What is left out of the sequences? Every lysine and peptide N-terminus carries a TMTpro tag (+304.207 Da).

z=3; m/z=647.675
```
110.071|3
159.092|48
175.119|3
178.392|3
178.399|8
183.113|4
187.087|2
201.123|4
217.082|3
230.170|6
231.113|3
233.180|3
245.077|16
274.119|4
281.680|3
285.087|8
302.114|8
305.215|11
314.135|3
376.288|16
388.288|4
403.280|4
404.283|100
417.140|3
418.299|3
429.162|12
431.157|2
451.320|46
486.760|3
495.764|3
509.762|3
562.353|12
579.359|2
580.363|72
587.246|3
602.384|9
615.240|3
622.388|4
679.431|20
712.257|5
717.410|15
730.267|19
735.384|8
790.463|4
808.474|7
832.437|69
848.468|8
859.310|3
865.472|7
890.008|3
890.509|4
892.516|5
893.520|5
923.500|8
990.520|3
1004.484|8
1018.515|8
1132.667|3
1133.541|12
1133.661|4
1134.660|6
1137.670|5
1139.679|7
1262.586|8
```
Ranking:
1. VPTDDWDEVEK (confident, 99%)
Formula: C74[13C]14H135N15[15N]4O29
Calculated mass: 1940.0024 Da
Matched intensity: 78%
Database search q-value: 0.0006
Source protein: ATP-dependent RNA helicase DBP5 (DBP5, P20449)
Location: 464-474
Protein's organism: Saccharomyces cerevisiae
Order not fixed by the main ion series: P2-T3
Interpreted peaks: 159.092 -> W immonium, 217.082 -> internal-TD, 245.077 -> internal-DE, 274.119 -> internal-DW-CO, 281.680 -> y2-H2O++, 302.114 -> internal-DW, 305.215 -> whole tag, 314.135 -> internal-PTD, 376.288 -> a1+, 404.283 -> b1+, 417.140 -> internal-DDW, 429.162 -> internal-PTDD, 431.157 -> internal-WDE, 451.320 -> y1+, 562.353 -> y2-H2O+, 580.363 -> y2+, 602.384 -> b3+, 615.240 -> internal-PTDDW, 679.431 -> y3+, 717.410 -> b4+, 730.267 -> internal-PTDDWD, 790.463 -> y4-H2O+, 808.474 -> y4+, 832.437 -> b5+, 923.500 -> y5+, 990.520 -> a6+, 1018.515 -> b6+, 1133.541 -> b7+, 1262.586 -> b8+

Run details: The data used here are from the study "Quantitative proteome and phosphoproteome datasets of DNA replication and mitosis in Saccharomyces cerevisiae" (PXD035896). Organism(s): Saccharomyces cerevisiae. Sample details: strain: W303; material: cells; genotype: wild type; medium: YEPD (yeast extract, peptone, glucose); method: TMT isobaric labelling. Digestion protease: trypsin. These are HCD spectra.